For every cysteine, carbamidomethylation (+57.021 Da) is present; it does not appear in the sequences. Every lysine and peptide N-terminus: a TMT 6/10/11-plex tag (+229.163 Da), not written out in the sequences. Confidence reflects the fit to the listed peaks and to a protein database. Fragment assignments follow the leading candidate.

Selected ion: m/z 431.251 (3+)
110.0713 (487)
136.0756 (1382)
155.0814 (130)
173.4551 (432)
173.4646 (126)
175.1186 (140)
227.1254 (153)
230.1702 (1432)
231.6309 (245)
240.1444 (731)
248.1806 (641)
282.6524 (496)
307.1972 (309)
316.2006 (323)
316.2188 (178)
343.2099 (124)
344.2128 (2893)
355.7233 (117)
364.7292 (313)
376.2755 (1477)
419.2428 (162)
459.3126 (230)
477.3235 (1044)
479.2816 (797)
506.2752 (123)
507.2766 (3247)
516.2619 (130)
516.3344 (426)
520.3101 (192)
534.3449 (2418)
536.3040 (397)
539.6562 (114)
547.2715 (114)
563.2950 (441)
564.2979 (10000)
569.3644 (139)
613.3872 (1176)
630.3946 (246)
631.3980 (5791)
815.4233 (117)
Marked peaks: b3 (564.2979), y4 (631.3980), b2 (507.2766), b1 (344.2128), y3 (534.3449), y1 (376.2755), cleaved tag (230.1702), immonium Y (136.0756), y4-H2O (613.3872), y2 (477.3235), a2 (479.2816), y3-H2O (516.3344), a3 (536.3040), y4++ (316.2006), y5++ (364.7292), y4-H2O++ (307.1972), y2-H2O (459.3126), a1 (316.2188), internal-GP (155.0814), b6 (815.4233), y5-H2O++ (355.7233), b3-NH3 (547.2715)
Call: NYGPPGTK [high, 99%]
Mods: only the fixed ones
Molecular formula: C53[13C]8H96N12[15N]2O16
Intensity explained: 87%
Backbone bonds with an ion: 7 of 7
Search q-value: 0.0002
From protein: Dynein axonemal heavy chain 17 (DNAH17, Q9UFH2)

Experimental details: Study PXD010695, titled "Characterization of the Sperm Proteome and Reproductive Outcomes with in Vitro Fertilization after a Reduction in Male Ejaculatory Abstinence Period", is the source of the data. The sample originates from Homo sapiens. Conditions of this sample: material: sperm from semen; clinical group: normal. Protease: trypsin. How were the spectra acquired? On Orbitrap Fusion, using HCD.